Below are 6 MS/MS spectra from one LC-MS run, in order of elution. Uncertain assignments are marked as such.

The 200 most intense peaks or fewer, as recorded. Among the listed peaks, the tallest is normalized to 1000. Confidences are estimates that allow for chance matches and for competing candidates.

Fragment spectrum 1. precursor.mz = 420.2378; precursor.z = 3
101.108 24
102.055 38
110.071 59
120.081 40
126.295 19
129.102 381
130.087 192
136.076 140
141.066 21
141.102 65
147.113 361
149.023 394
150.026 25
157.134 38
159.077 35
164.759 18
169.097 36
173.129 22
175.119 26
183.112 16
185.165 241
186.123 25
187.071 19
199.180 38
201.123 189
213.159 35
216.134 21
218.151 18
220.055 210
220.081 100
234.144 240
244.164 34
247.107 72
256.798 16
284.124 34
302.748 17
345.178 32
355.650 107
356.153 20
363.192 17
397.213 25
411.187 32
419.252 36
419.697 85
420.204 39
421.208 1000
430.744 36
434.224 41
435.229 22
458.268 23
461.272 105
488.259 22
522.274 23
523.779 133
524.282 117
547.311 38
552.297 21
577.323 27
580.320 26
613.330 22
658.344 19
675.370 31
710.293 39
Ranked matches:
- VLADK(+57.02)QLAESK 0.75
- other 0.25
Explained peaks:
101.11: immonium K
102.06: immonium E
129.10: y1-H2O
130.09: y1-NH3
147.11: y1
185.17: a2
213.16: b2
216.13: y2-H2O
234.14: y2
345.18: y3-H2O
363.19: y3
430.74: y7++
434.22: y4
435.23: y4 13C
488.26: y8++
523.78: y9++
524.28: y9++ 13C
547.31: y5
580.32: y10++
658.34: y6-NH3
675.37: y6

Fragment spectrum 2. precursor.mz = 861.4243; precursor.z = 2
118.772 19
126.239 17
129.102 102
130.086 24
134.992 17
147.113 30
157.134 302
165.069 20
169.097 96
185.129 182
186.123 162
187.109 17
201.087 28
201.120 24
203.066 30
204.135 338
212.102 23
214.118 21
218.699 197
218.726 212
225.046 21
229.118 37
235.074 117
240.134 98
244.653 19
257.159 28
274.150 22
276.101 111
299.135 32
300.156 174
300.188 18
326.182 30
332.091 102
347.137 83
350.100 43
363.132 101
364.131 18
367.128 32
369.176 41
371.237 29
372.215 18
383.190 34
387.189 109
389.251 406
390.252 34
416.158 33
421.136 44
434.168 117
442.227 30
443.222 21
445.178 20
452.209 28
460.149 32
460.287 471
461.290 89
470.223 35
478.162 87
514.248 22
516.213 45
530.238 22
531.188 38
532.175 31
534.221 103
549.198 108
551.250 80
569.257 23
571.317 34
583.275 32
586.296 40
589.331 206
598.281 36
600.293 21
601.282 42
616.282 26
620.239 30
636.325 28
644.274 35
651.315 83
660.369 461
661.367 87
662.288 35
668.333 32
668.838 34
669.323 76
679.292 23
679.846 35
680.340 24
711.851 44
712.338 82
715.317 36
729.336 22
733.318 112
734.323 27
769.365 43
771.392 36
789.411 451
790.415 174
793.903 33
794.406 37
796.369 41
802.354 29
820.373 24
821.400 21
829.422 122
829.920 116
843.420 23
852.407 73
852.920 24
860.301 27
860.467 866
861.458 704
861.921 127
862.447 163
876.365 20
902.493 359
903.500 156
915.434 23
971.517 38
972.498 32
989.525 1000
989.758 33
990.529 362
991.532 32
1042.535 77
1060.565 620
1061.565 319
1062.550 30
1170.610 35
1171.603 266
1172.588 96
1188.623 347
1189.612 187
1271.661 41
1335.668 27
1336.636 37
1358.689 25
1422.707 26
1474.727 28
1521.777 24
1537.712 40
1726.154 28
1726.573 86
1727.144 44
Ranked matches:
- ALDSM(+15.99)QASLEAEAK(+57.02)GK 0.90
Mods: oxidation on M5 and carbamidomethylation on K14
Calculated mass: 1720.8302 Da
Explained peaks:
129.10: y1-H2O
130.09: y1-NH3
147.11: y1
157.13: a2
185.13: b2
186.12: y2-H2O
187.11: y2-NH3
201.09: internal EA
203.07: internal DS
204.14: y2
229.12: internal LD
235.07: internal SM(+15.99)
257.16: internal AK(+57.02)
276.10: internal M(+15.99)Q
300.16: b3
332.09: internal DSM(+15.99)-H2O
347.14: internal M(+15.99)QA
350.10: internal DSM(+15.99)
363.13: internal SM(+15.99)Q
369.18: b4-H2O
371.24: y3-H2O
387.19: b4
389.25: y3
390.25: y3 13C
434.17: internal SM(+15.99)QA
443.22: internal EAK(+57.02)G
460.29: y4
461.29: y4 13C
470.22: b5-CH4SO
478.16: internal DSM(+15.99)Q
516.21: b5-H2O
534.22: b5
571.32: y5-H2O
586.30: y11-NH3++
589.33: y5
598.28: b6-CH4SO
644.27: b6-H2O
660.37: y6
661.37: y6 13C
662.29: b6
668.33: y12++
668.84: y12++ 13C
669.32: b7-CH4SO
679.85: y13-CH4SO++
711.85: y13++
715.32: b7-H2O
733.32: b7
734.32: b7 13C
769.37: y14++
771.39: y7-H2O
789.41: y7
790.42: y7 13C
829.42: p-CH4SO++
829.92: p-CH4SO++ 13C
902.49: y8
903.50: y8 13C
915.43: b9-H2O
971.52: y9-H2O
972.50: y9-NH3
989.53: y9
990.53: y9 13C
991.53: y9 13C2
1060.57: y10
1061.57: y10 13C
1170.61: y11-H2O
1171.60: y11-NH3
1188.62: y11
1271.66: y12-CH4SO
1335.67: y12
1358.69: y13-CH4SO
1537.71: y14

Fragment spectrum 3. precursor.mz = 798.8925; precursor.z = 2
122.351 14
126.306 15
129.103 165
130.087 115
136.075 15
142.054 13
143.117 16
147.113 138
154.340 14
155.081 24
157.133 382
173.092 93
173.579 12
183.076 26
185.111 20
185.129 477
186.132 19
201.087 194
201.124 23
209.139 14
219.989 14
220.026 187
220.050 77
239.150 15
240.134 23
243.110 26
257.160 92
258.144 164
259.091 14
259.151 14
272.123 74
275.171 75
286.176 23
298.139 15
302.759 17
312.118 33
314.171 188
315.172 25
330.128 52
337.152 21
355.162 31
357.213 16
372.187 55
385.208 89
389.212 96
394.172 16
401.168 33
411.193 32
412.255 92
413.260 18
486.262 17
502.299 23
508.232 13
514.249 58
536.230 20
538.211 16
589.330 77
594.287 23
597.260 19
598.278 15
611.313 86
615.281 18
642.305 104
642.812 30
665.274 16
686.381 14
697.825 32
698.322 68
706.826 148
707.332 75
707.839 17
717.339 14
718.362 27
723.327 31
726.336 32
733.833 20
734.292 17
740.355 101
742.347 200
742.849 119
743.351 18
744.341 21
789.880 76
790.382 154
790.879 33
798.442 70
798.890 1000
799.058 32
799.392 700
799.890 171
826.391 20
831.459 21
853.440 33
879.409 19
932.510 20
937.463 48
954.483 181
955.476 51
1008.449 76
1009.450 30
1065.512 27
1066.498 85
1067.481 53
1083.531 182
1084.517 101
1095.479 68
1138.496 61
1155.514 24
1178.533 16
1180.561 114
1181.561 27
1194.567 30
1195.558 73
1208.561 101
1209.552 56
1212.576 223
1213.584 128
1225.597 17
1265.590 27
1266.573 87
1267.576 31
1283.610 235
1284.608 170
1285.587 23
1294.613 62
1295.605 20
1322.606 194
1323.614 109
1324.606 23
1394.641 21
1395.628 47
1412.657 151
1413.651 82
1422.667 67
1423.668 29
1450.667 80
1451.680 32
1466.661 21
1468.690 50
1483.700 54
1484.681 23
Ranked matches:
- LAEAEETIESLNQK, carrying a sodium ion in place of a proton (+21.982 Da) at an undetermined site 0.90
Explained peaks:
129.10: y1-H2O
130.09: y1-NH3
147.11: y1
157.13: a2
173.09: internal AE-CO
183.08: internal AE-H2O
185.13: b2
186.13: b2 13C
201.09: internal AE
201.12: internal SL
243.11: internal NQ
257.16: y2-H2O
258.14: y2-NH3
272.12: internal AEA
275.17: y2
286.18: a3
312.12: internal EAE-H2O
314.17: b3
315.17: b3 13C
330.13: internal EAE
357.21: a4
372.19: y3-NH3
385.21: b4
389.21: y3
401.17: internal AEAE
502.30: y4
514.25: b5
589.33: y5
598.28: y10-NH3++
642.31: y11++
642.81: y11++ 13C
665.27: b6
697.83: y12-H2O++
698.32: y12-NH3++
706.83: y12++
707.33: y12++ 13C
707.84: y12++ 13C2
718.36: y6
733.83: y13-NH3++
742.35: y13++
742.85: y13++ 13C
743.35: y13++ 13C2
789.88: p-H2O++
790.38: p-NH3++
790.88: p-NH3++ 13C
798.89: p++
799.39: p++ 13C
799.89: p++ 13C2
831.46: y7
879.41: b8
932.51: y8
1008.45: b9
1009.45: b9 13C
1065.51: y9-H2O
1066.50: y9-NH3
1067.48: a10
1083.53: y9
1095.48: b10
1194.57: y10-H2O
1195.56: y10-NH3
1208.56: b11
1212.58: y10
1213.58: y10 13C
1265.59: y11-H2O
1266.57: y11-NH3
1267.58: y11-NH3 13C
1283.61: y11
1284.61: y11 13C
1294.61: a12
1295.61: a12 13C
1322.61: b12
1323.61: b12 13C
1324.61: b12 13C2
1394.64: y12-H2O
1395.63: y12-NH3
1412.66: y12
1413.65: y12 13C
1422.67: a13
1423.67: a13 13C
1450.67: b13
1451.68: b13 13C
1466.66: y13-NH3
1483.70: y13

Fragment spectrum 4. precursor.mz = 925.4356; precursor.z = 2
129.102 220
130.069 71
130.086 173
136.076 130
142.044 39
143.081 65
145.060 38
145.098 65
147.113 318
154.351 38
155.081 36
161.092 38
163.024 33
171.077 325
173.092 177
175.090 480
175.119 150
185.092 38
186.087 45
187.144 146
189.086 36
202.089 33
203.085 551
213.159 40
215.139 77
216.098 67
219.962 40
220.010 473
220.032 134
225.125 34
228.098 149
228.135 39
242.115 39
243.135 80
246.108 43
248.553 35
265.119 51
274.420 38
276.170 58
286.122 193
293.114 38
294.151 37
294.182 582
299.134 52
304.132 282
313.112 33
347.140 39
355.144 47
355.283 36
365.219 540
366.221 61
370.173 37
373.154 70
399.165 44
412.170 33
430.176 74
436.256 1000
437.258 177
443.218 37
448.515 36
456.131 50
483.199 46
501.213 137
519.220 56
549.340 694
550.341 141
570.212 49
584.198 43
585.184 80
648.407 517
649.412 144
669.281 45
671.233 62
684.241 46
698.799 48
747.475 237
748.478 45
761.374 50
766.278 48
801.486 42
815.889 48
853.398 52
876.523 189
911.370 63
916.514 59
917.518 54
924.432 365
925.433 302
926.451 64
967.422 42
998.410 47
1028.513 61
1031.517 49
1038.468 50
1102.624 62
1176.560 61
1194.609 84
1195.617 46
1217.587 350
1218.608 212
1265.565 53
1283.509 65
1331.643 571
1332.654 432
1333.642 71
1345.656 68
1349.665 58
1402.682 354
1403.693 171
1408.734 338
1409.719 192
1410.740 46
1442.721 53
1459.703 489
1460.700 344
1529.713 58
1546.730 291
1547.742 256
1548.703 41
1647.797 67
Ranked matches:
- MATSGAND(-18.01)EDEVVIAAFK 0.40
- MATSGANDED(-18.01)EVVIAAFK 0.40
- MATSGANDE(-18.01)DEVVIAAFK 0.10
Explained peaks (best match):
129.10: y1-H2O
130.09: y1-NH3
143.08: internal AA
145.06: internal SG
145.10: internal AT-CO
147.11: y1
155.08: internal AT-H2O
161.09: internal TS-CO
171.08: internal TS-H2O
173.09: internal AT
175.09: a2
186.09: internal AN
189.09: internal TS
203.09: b2
213.16: internal VI
216.10: internal SGA
228.10: internal TSG-H2O
246.11: internal TSG
276.17: y2-H2O
286.12: b3-H2O
294.18: y2
304.13: b3
365.22: y3
366.22: y3 13C
373.15: b4-H2O
430.18: b5-H2O
436.26: y4
437.26: y4 13C
501.21: b6-H2O
519.22: b6
549.34: y5
550.34: y5 13C
648.41: y6
649.41: y6 13C
747.48: y7
748.48: y7 13C
815.89: y16-NH3++
876.52: y8
925.43: p++
1217.59: y11
1283.51: b13-H2O
1331.64: y12
1332.65: y12 13C
1402.68: y13
1403.69: y13 13C
1459.70: y14
1460.70: y14 13C
1529.71: y15-NH3
1546.73: y15
1547.74: y15 13C
1647.80: y16

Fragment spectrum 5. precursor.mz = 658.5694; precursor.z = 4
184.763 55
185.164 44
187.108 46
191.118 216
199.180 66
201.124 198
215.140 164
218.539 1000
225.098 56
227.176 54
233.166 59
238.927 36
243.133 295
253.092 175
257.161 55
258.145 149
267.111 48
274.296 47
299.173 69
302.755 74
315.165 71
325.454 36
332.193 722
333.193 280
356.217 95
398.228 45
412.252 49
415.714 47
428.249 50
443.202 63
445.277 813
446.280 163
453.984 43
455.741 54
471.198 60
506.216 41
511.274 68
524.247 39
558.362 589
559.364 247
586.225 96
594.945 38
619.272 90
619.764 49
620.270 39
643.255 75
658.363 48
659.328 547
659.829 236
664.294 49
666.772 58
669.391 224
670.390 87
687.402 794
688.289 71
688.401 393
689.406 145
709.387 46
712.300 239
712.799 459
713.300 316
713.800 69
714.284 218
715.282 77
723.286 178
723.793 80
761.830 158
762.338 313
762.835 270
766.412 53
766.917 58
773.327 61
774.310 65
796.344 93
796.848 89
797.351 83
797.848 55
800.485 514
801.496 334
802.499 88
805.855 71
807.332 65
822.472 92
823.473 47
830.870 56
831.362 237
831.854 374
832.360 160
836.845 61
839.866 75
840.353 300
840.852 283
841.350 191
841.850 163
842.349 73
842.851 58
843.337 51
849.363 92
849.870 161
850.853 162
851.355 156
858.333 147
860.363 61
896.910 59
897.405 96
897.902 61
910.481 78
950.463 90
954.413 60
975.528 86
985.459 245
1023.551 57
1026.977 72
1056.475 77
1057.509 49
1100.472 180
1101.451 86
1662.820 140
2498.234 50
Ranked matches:
- AFDHDGAGSIEHADVSSILEILGQK with a sodium ion in place of a proton (+21.982 Da) (unlocalised) 0.90
Protein: RH03361p (TpnC4, Q8SZM6)
Location: 20-44
Explained peaks:
191.12: a2
257.16: y2-H2O
258.15: y2-NH3
299.17: internal LGQ
315.17: y3-NH3
332.19: y3
333.19: y3 13C
412.25: internal ILGQ
428.25: y4-NH3
443.20: a4
445.28: y4
446.28: y4 13C
471.20: b4
511.27: y14+++
558.36: y5
559.36: y5 13C
586.23: b5
619.27: b12++
643.26: b6
709.39: y6
712.30: b14++
714.28: b7
715.28: b7 13C
761.83: b15++
766.41: y14++
766.92: y14++ 13C
796.34: b16-H2O++
796.85: b16-H2O++ 13C
797.35: b16-H2O++ 13C2
797.85: b16-H2O++ 13C3
822.47: y7
823.47: y7 13C
839.87: b17-H2O++
858.33: b9
1100.47: b11

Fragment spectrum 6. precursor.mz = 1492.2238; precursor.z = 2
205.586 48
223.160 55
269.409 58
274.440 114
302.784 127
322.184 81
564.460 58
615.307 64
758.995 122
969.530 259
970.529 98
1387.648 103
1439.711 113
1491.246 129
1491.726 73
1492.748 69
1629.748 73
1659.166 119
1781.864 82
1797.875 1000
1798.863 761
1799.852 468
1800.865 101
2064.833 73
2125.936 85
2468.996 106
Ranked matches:
- VGDEITQINDVPALEMTFNEALQMFR picked at isotope +2 0.45
- VGDEITQIN(+0.98)DVPALEMTFNEALQMFR picked at isotope +1 0.10
- other 0.45
Explained peaks (best match):
322.18: y2
615.31: b6
1387.65: y11
1629.75: y13
1797.88: y15
1798.86: y15 13C
1799.85: y15 13C2
1800.87: y15 13C3

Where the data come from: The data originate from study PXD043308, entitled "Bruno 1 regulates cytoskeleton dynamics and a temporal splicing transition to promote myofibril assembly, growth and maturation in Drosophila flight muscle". Source organism: Drosophila melanogaster. Sample details: material: flight muscle. Enzyme: trypsin. Fragmentation was carried out by HCD, with Q Exactive HF as the instrument.